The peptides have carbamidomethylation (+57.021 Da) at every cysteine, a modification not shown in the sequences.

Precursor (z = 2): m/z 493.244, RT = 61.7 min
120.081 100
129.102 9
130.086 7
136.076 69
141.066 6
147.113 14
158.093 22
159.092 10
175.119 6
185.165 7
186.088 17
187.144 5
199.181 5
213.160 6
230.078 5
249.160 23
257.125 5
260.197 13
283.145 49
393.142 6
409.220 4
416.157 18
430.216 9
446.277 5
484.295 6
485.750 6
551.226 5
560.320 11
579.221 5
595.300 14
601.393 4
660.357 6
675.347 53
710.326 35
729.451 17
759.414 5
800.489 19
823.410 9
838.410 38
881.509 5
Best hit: FYDNWIK
Confidence: almost certain, 99%
Alternative assignments: nothing close
Theoretical neutral mass: 984.4705 Da
Bond coverage: 6 of 6
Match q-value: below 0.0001
Protein match: Elongation of very long chain fatty acids protein 7 (Elovl7, G3GV15)
Protein's organism: Cricetulus griseus
Order not shown by the fragments: none
Ion assignments:
120.08: imm(F)
136.08: imm(Y)
675.35: y5
283.15: a2
838.41: y6
416.16: DNW internal
147.11: y1
260.20: y2
560.32: y4
159.09: imm(W)
129.10: y1-H2O
130.09: y1-NH3
393.14: YDN internal
446.28: y3
579.22: YDNW internal
230.08: DN internal
Likely also present: NAAGALDLLK [z=2] - b2 186.09, b3 257.13, y5 601.39, y7 729.45, y8 800.49

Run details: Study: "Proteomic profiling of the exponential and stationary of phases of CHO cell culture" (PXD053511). The sample derives from Cricetulus griseus. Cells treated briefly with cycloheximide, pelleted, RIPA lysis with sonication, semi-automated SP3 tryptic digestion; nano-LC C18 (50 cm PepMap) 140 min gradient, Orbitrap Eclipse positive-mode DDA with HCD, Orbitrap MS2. Digestion: trypsin. The peptide ions were fragmented by HCD; the mass spectrometer was Orbitrap Eclipse.